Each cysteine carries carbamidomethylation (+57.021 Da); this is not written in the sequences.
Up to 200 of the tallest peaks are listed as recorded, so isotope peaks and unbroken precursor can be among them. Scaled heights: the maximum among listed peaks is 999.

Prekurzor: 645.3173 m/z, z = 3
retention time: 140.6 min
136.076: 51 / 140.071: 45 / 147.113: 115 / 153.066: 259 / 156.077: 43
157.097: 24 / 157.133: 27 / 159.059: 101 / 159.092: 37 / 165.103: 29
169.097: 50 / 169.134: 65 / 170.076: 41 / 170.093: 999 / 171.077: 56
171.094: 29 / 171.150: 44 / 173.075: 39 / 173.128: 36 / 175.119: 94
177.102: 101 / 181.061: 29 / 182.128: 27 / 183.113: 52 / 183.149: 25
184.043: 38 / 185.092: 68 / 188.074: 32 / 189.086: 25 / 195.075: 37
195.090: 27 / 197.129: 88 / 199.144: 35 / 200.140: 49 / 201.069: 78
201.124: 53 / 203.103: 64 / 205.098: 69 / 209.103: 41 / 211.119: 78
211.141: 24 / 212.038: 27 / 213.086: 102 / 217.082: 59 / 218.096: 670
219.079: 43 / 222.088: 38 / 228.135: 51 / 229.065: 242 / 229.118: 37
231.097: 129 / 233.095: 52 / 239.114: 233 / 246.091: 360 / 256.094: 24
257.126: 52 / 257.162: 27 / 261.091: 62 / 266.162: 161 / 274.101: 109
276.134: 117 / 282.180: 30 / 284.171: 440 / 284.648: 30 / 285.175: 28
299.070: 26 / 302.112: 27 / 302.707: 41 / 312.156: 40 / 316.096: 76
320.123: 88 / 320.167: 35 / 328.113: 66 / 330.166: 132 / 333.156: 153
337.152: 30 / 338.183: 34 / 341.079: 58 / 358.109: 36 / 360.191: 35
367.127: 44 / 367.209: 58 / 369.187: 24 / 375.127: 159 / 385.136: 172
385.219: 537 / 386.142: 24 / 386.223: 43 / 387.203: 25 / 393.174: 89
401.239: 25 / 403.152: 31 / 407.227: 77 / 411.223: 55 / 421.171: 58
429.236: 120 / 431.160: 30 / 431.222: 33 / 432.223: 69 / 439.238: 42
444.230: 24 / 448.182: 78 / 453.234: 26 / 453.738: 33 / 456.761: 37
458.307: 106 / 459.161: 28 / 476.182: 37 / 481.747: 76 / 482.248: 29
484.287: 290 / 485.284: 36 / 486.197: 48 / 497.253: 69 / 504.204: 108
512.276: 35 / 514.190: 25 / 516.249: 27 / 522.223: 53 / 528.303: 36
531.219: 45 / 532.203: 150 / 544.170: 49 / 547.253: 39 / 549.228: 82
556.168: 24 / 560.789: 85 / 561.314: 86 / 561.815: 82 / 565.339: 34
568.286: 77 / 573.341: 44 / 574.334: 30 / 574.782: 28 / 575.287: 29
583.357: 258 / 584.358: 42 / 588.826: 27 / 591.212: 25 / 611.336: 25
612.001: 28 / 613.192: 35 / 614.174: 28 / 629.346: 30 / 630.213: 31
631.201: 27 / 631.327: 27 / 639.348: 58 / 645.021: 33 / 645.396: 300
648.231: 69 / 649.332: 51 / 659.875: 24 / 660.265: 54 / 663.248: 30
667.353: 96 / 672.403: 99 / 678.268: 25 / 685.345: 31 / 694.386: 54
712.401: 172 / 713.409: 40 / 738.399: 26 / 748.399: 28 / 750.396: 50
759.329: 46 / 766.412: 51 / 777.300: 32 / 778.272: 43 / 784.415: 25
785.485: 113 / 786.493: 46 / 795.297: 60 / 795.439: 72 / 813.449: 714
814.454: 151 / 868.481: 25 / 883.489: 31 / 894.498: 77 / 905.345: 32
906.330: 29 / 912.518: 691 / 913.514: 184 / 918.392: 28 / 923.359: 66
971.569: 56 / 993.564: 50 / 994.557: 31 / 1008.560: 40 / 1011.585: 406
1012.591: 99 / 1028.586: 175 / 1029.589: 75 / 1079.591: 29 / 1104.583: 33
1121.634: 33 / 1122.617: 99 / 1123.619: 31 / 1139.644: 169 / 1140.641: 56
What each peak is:
147.113  y1
171.150  internal-VV-CO
173.128  internal-VT-CO
177.102  internal-GF-CO
183.113  internal-VT-H2O
189.086  internal-TD-CO
199.144  internal-VV
200.140  internal-QV-CO
201.124  internal-VT
203.103  internal-ET-CO
205.098  internal-GF
211.119  internal-TH-CO
213.086  internal-ET-H2O
217.082  internal-TD
218.096  a2
228.135  internal-QV
229.065  b2-NH3
229.118  internal-EV
231.097  internal-ET
233.095  internal-ME-CO
239.114  internal-TH
246.091  b2
261.091  internal-ME
266.162  y2-H2O
276.134  internal-FQ
284.171  y2
285.175  y2 isotope
312.156  internal-VTE-H2O
320.123  internal-DGF
330.166  internal-VTE
333.156  internal-GFQ
338.183  internal-VTH
358.109  b3-NH3
367.209  y3-H2O
385.219  y3
386.223  y3 isotope
407.227  y7(2+)
421.171  internal-TDGF
429.236  internal-VVTE
432.223  internal-GFQV
448.182  internal-DGFQ
456.761  y8(2+)
476.182  b4
484.287  y4
561.314  y10-H2O(2+)
561.815  y10-H2O(2+) isotope
583.357  y5
584.358  y5 isotope
591.212  b5
630.213  b6-H2O
631.201  b6-NH3
648.231  b6
694.386  y6-H2O
712.401  y6
713.409  y6 isotope
778.272  b7-NH3
795.297  b7
795.439  y7-H2O
813.449  y7
814.454  y7 isotope
894.498  y8-H2O
905.345  b8-H2O
906.330  b8-NH3
912.518  y8
913.514  y8 isotope
923.359  b8
993.564  y9-H2O
1011.585  y9
1012.591  y9 isotope
1121.634  y10-H2O
1122.617  y10-NH3
1123.619  y10-NH3 isotope
1139.644  y10
1140.641  y10 isotope
Putative IDs:
1. NMETDGFQVVTEVVTHK - 0.99
Formula: C83H132N22O29S
Error: +2.6 ppm
Bonds covered: 14 of 16
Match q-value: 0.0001
From protein: Phosphoenolpyruvate carboxykinase [GTP] (pck-1, O44906)
Location: 10-26
Observed mass: 1932.930 Da
Residues whose order the peaks leave open: N1-M2, E3-T4

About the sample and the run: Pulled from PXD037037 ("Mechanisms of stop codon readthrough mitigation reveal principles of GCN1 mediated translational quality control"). Species in the dataset: Caenorhabditis elegans and Homo sapiens. Enzyme: trypsin. Mass spectrometer Q Exactive HF, fragmentation HCD.